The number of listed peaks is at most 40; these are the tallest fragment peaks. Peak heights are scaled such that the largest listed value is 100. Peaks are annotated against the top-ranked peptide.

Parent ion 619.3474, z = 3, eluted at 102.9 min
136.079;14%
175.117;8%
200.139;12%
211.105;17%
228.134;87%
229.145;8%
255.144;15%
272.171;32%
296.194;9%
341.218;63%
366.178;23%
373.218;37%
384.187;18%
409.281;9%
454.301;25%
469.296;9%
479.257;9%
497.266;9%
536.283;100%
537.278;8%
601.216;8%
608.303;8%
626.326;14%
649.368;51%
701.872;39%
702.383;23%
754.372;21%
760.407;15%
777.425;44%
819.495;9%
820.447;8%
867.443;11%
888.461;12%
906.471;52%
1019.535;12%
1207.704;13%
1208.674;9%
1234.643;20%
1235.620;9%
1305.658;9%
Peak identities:
y1	175.117
y2	272.171
y3	373.218
y4	536.283
y5	649.368
y6	777.425
y7	906.471
y8	1019.535
y11	1234.643
y12	1305.658
y13²⁺	701.872
b2	228.134
b3	341.218
b4	454.301
y2-NH3	255.144
y6-NH3	760.407
y7-H2O	888.461
b2-NH3	211.105
b9-NH3	820.447
a2	200.139
PAGGT internal	384.187
Top hit: LNLLPAGGTIEQIYTPR
ID confidence: firm
Mods: none
Molecular formula: C84H138N22O25
Matched intensity: 75%
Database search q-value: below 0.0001
Order taken from the database: L1-N2, G7-T9

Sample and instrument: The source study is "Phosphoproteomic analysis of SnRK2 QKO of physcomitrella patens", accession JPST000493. The sample: organism: Physcomitrella patens. The proteins had been digested by trypsin. Spectra were acquired on TripleTOF 5600.